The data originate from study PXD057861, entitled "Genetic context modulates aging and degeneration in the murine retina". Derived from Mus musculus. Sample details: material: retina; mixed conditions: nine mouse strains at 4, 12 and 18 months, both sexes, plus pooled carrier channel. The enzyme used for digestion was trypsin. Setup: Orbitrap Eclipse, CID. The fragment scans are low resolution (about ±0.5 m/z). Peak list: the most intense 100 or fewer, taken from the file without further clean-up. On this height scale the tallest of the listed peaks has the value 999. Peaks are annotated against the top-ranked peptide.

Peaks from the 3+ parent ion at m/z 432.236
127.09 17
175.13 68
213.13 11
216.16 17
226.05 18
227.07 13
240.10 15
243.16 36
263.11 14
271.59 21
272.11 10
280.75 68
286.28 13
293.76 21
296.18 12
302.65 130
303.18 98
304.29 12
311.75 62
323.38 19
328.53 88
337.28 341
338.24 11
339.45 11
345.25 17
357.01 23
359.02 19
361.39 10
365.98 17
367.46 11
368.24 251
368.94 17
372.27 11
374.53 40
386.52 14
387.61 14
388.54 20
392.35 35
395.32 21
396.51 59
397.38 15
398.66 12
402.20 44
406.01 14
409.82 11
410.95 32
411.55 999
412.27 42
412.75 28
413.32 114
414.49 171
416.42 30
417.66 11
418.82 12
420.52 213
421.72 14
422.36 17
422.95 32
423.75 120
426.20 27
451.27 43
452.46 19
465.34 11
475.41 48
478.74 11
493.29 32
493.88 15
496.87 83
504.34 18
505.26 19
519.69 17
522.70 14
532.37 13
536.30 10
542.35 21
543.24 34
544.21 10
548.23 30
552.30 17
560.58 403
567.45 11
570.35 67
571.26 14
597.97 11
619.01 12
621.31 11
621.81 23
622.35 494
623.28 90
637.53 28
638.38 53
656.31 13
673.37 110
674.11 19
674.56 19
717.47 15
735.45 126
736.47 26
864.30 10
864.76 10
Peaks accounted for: 175.13 y1+, 280.75 y4++, 303.18 y2+, 328.53 y5-H2O++ or y5-NH3++, 337.28 y5++, 368.24 b4++, 392.35 b1+, 413.32 y3-H2O+, 423.75 b5-H2O++, 493.29 b2+, 496.87 b6++, 543.24 y4-NH3+, 544.21 y4-NH3+ M+1, 560.58 b7++, 622.35 b3+, 623.28 b3+ M+1, 673.37 y5+, 735.45 b4+, 736.47 b4+ M+1
Best match: [+304.2071]-STELEQQR
Confidence in the match: 0.99
Next best: nothing close
Chemical formula: C47[13C]7H92N14[15N]2O20; Calculated mass: 1293.6849 Da; Explained intensity: 45%; Backbone bonds with an ion: 6 of 7; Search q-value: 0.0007; Protein's organism: Mus musculus; Neutral mass: 1293.686 Da; Residues whose order the peaks leave open: E5-Q6